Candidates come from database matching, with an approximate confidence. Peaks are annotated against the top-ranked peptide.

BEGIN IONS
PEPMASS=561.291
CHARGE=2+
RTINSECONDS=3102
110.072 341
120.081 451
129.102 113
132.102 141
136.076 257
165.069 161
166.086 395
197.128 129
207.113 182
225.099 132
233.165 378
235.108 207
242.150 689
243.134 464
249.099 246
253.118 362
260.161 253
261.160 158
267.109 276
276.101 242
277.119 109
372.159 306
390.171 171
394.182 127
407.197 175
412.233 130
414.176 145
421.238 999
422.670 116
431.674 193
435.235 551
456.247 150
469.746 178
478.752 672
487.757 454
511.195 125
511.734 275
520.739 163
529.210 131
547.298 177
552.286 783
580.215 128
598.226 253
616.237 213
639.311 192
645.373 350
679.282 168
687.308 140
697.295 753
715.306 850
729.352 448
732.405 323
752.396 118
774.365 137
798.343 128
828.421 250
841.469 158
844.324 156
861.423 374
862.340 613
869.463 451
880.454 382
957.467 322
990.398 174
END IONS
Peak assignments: 166.086 (y1) | 253.118 (y2) | 861.423 (y7) | 487.757 (y8++) | 261.160 (b2) | 645.373 (b5) | 732.405 (b6) | 869.463 (b7) | 435.235 (b7++) | 478.752 (b8++) | 235.108 (y2-H2O) | 469.746 (b8-H2O++) | 233.165 (a2) | 841.469 (a7) | 552.286 (precursor-H2O++) | 110.072 (immonium H) | 120.081 (immonium F)
Peptide: FIIRDSHSF - leaning; else FLIRDSHSF - doubtful
Observed mass: 1120.567 Da

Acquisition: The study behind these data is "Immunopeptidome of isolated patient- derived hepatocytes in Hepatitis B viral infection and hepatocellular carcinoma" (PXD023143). The sample was obtained from Homo sapiens. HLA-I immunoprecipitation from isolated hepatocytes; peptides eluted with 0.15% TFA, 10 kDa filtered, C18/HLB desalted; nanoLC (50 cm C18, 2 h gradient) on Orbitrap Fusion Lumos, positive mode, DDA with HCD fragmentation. The peptides under study were measured in the absence of a protease digestion step. The peptide ions were fragmented by HCD; the mass spectrometer was Orbitrap Fusion Lumos.